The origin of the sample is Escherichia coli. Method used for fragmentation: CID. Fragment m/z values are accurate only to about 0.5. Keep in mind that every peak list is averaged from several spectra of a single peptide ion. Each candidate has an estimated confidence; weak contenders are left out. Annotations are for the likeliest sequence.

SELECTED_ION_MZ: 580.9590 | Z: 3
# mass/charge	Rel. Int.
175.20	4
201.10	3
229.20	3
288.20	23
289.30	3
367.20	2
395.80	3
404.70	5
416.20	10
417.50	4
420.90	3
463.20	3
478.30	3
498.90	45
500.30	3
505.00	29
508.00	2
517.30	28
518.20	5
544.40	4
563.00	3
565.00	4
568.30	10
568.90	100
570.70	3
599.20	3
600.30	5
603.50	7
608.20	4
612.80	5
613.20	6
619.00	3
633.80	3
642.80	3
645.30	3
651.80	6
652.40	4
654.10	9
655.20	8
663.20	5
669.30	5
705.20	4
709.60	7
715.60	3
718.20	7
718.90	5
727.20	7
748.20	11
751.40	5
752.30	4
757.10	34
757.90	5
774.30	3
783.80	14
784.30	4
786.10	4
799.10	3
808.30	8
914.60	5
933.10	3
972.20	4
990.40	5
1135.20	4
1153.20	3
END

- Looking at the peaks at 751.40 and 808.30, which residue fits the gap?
  The gap amounts to 56.90; the matching residue is glycine (G) at residue mass 57.02.

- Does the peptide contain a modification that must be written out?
  The answer is no.

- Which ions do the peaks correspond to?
  y1 175.20
a2 201.10
b2 229.20
y2 288.20
y7++ 404.70
y3 416.20
y8++ 478.30
y4 517.30
y4 isotope 518.20
b10-H2O++ 568.30
y10++ 608.20
b11++ 612.80
y11++ 651.80
b12-H2O++ 654.10
y13-H2O++ or y13-NH3++ 748.20
y6 751.40
y13++ 757.10
b14++ 783.80
y7 808.30
b9 990.40

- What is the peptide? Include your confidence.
  EVPLSEMFGYATQLR [99%]

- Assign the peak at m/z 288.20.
  The ion observed at m/z 288.20 is y2. It represents the last 2 residues (LR), charge 1+.

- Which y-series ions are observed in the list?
  y1, y2, y3, y4, y6, y7, y8, y10, y11 and y13.